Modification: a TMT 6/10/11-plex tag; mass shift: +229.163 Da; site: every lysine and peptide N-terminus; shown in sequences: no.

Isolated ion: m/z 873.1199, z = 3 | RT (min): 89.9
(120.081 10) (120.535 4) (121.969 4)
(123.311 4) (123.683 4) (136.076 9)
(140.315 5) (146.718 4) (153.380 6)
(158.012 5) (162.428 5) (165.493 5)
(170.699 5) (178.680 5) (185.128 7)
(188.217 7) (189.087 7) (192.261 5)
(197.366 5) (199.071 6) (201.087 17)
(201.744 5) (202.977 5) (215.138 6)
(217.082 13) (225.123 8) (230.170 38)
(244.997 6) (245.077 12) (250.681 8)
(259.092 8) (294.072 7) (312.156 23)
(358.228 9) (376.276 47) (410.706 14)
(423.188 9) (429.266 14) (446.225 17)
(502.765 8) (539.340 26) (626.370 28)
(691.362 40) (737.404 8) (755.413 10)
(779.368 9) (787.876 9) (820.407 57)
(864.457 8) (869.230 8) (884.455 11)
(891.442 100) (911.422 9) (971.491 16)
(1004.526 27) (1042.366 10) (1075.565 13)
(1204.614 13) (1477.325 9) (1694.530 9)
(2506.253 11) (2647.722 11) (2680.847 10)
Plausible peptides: {"QAFDEAIAELDTLSEESYK": "probable"}
Chemical formula: C110[13C]8H183N23[15N]2O41
Theoretical neutral mass: 2616.3212 Da
Mass error: +6.3 ppm
Matched intensity: 66%
Cleavages seen: 14 of 18
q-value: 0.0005
Protein: Growth-regulating factor 12 (KIW84_023781, A0A9D4YDV1)
Protein positions: 200-218
Residues the ladder does not order: F3-D4, L10-L13
Assignments: 120.081 -> imm(F), 136.076 -> imm(Y), 185.128 -> internal AI, 189.087 -> internal DT-28, 199.071 -> internal DT-18, 201.087 -> internal EA, 215.138 -> internal TL, 217.082 -> internal DT, 230.170 -> cleaved tag, 245.077 -> internal DE, 259.092 -> internal EE, 358.228 -> b(1), 376.276 -> y(1), 429.266 -> b(2), 539.340 -> y(2), 626.370 -> y(3), 691.362 -> b(4), 737.404 -> y(4)-18, 755.413 -> y(4), 820.407 -> b(5), 884.455 -> y(5), 891.442 -> b(6), 971.491 -> y(6), 1004.526 -> b(7), 1075.565 -> b(8), 1204.614 -> b(9)

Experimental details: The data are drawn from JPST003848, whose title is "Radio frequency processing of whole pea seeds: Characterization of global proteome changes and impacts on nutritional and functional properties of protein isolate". The origin of the sample is Lathyrus oleraceus subsp. oleraceus. Sample conditions: material: seed protein isolate. Protease used: trypsin. Setup: Q Exactive, HCD.